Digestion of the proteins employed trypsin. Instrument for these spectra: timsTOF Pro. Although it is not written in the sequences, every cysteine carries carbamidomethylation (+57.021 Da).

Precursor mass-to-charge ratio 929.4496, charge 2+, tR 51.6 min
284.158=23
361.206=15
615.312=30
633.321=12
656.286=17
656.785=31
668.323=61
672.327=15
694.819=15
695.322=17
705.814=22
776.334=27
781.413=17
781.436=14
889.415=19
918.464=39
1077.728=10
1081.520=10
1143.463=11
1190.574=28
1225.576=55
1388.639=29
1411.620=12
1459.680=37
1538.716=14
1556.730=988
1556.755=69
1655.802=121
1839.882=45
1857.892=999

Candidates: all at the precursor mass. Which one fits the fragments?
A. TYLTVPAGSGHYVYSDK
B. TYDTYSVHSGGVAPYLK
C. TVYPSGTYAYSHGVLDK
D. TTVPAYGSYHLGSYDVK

D fits best.

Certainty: 99%
Labelled peaks: b3-H2O = 284.16, y3 = 361.21, b6-H2O = 615.31, b6 = 633.32, y6 = 668.32, b7-H2O = 672.33, y12(2+) = 694.82, y12(2+)+i = 695.32, y7 = 781.41, y8 = 918.46, y9 = 1081.52, b11 = 1190.57, y11 = 1225.58, y12 = 1388.64, y13 = 1459.68, y14-H2O = 1538.72, y14 = 1556.73, y15 = 1655.80, parent = 1857.89